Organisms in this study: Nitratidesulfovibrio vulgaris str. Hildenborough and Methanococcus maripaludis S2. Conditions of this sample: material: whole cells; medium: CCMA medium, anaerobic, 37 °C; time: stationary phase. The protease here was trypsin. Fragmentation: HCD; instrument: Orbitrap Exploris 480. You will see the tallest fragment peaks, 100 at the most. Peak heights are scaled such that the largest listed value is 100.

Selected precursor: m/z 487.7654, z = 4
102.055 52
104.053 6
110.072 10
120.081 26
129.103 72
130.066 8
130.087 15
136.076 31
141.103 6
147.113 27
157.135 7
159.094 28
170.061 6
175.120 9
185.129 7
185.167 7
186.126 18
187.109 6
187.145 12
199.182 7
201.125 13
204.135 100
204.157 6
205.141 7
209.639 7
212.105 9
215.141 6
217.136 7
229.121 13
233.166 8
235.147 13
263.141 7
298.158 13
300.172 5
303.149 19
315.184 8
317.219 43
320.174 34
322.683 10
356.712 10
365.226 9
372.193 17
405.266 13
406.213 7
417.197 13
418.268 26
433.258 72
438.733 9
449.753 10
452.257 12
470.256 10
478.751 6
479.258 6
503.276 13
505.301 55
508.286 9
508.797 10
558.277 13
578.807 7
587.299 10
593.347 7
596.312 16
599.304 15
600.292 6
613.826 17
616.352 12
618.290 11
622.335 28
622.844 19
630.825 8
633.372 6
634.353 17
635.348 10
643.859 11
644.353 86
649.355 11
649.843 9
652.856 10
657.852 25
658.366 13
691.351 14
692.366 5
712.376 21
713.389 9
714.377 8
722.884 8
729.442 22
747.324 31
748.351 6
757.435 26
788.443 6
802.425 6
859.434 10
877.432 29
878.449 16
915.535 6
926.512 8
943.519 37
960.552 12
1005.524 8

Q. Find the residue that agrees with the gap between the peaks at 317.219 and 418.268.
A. Observed difference: 101.049. Matching residue: threonine (T). Residue mass: 101.048.

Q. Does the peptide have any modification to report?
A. No.

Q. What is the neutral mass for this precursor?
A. 1947.032 Da, calculated as (m/z − 1.00728) × 4.

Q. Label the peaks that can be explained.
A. 147.113 y1 | 204.135 y2 | 317.219 y3 | 418.268 y4 | 209.639 y4 2+ | 505.301 y5 | 877.432 y9 | 1005.524 y10 | 596.312 y11 2+ | 652.856 y12 2+ | 320.174 b2 | 433.258 b3 | 644.353 b5 | 322.683 b5 2+ | 757.435 b6 | 943.519 b7 | 622.335 b10 2+ | 657.852 b11 2+ | 129.103 y1-H2O | 130.087 y1-NH3 | 186.126 y2-H2O | 187.109 y2-NH3 | 201.125 y4-NH3 2+ | 587.299 y11-H2O 2+ | 303.149 b2-NH3 | 613.826 b10-NH3 2+ | 405.266 a3 | 729.442 a6 | 187.145 internal TI-CO | 212.105 internal PN | 215.141 internal TI | 300.172 internal IW | 315.184 internal WK | 102.055 immonium E | 136.076 immonium Y | 159.094 immonium W

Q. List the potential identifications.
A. YRIPNIWKGDAESTIGK
Match probability: 0.99

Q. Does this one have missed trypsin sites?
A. Missed cleavages: 2; C-terminal to R2 and K8.